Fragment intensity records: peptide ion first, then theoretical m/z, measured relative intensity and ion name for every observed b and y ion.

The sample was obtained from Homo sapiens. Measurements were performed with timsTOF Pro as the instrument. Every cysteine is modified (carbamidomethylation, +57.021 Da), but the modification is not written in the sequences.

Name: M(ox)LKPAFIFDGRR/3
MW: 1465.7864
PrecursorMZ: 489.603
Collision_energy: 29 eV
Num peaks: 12
382.214 67 y6²⁺
388.242 48 y3
455.748 74 y7²⁺
491.267 74 y8²⁺
539.793 100 y9²⁺
540.283 42 b9²⁺
557.312 55 b5
650.337 52 y5
660.383 23 y11²⁺
704.380 7 b6
981.526 31 y8
1136.581 23 b10

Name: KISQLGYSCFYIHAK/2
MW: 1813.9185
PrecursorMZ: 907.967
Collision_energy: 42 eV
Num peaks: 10
355.209 50 y3
457.277 53 b4
468.293 64 y4
570.361 88 b5
627.382 88 b6
631.356 100 y5
790.446 41 b7
877.478 38 b8
1025.487 67 y8
1358.656 21 y11

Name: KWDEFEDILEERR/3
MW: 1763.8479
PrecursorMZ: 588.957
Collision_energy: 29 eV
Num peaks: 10
408.240 66 y6²⁺
460.263 15 y3
589.305 29 y4
603.809 79 y9²⁺
668.331 33 y10²⁺
725.844 100 y11²⁺
815.473 25 y6
818.884 30 y12²⁺
835.362 67 b6
950.389 17 b7

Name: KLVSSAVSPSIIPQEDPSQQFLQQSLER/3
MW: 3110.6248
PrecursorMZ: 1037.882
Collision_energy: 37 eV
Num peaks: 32
417.246 30 y3
478.774 45 b10²⁺
504.278 35 y4
574.807 38 y9²⁺
586.356 30 b6
591.858 40 b12²⁺
632.336 12 y5
640.385 35 b13²⁺
685.424 19 b7
730.878 50 y12²⁺
760.395 29 y6
772.456 29 b8
788.392 13 y13²⁺
826.449 54 b16²⁺
852.913 42 y14²⁺
873.479 21 y7
956.541 13 b10
965.469 100 y16²⁺
982.520 38 b19²⁺
1020.547 6 y8
1022.011 45 y17²⁺
1046.550 41 b20²⁺
1069.625 16 b11
1120.084 40 b21²⁺
1148.606 15 y9
1170.595 33 y20²⁺
1176.626 30 b22²⁺
1182.709 29 b12
1214.111 38 y21²⁺
1304.684 19 b24²⁺
1342.680 6 y24²⁺
1363.696 13 y11

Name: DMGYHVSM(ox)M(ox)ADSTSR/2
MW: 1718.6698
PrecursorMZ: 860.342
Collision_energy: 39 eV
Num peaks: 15
304.096 55 b3
363.199 65 y3
450.231 57 y4
565.258 32 y5
604.218 31 b5
636.295 32 y6
703.287 100 b6
783.330 36 y7
790.319 19 b7
930.366 38 y8
1017.398 31 y9
1116.466 9 y10
1155.427 16 b10
1253.525 47 y11
1270.454 21 b11

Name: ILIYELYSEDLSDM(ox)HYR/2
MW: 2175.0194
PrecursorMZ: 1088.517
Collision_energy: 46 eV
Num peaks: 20
227.175 88 b2
338.182 100 y2
340.259 66 b3
475.241 49 y3
503.323 45 b4
622.277 63 y4
632.365 52 b5
737.304 64 y5
745.449 59 b6
824.336 48 y6
908.513 51 b7
937.420 24 y7
1052.447 35 y8
1181.489 62 y9
1239.614 45 b10
1268.521 68 y10
1431.584 33 y11
1439.730 77 b12
1544.669 25 y12
1673.711 11 y13

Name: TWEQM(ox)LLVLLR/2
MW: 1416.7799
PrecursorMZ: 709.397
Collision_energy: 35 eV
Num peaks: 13
288.134 25 b2
288.203 69 y2
401.287 46 y3
417.177 49 b3
500.355 93 y4
545.235 51 b4
613.440 100 y5
692.271 43 b5
726.524 55 y6
805.355 31 b6
873.559 63 y7
1001.618 29 y8
1130.660 18 y9

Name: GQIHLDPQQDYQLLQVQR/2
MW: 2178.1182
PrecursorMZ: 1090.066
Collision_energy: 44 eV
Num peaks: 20
303.178 38 y2
402.246 15 y3
436.230 43 b4
530.305 44 y4
549.314 51 b5
643.389 42 y5
664.341 100 b6
756.473 12 y6
761.394 17 b7
884.531 52 y7
1017.511 25 b9
1047.595 16 y8
1132.538 9 b10
1162.621 26 y9
1295.601 14 b11
1418.739 14 y11
1423.660 6 b12
1515.791 24 y12
1630.818 26 y13
1649.828 27 b14

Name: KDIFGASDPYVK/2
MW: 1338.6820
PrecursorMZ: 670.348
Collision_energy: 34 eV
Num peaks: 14
357.213 80 b3
409.245 24 y3
504.282 44 b4
506.297 100 y4
561.303 59 b5
632.340 58 b6
708.356 39 y6
719.372 48 b7
779.393 46 y7
834.399 49 b8
836.415 75 y8
983.483 36 y9
1096.567 30 y10
1211.594 59 y11

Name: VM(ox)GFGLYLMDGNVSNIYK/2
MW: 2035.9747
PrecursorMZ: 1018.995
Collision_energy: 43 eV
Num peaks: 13
304.133 51 b3
621.307 100 b6
624.335 33 y5
723.404 56 y6
784.370 97 b7
894.468 36 y8
897.454 65 b8
1009.495 71 y9
1028.494 44 b9
1140.535 19 y10
1253.620 32 y11
1416.683 61 y12
1500.686 17 b14

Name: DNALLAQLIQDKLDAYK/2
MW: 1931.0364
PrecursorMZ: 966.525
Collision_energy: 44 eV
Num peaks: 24
230.077 21 b2
301.114 62 b3
310.176 28 y2
381.213 52 y3
414.198 100 b4
496.240 21 y4
527.282 38 b5
598.320 42 b6
609.324 28 y5
726.378 37 b7
737.419 69 y6
839.462 43 b8
852.446 17 y7
952.546 14 b9
980.505 26 y8
1080.605 18 b10
1093.589 22 y9
1206.673 25 y10
1334.731 22 y11
1405.769 16 y12
1436.811 17 b13
1518.853 21 y13
1551.838 20 b14
1622.875 8 b15

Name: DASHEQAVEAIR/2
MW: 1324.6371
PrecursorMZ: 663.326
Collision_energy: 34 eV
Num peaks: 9
359.240 43 y3
411.162 100 b4
540.205 48 b5
668.263 87 b6
786.447 33 y7
838.369 40 b8
915.489 70 y8
1052.548 68 y9
1151.533 75 b11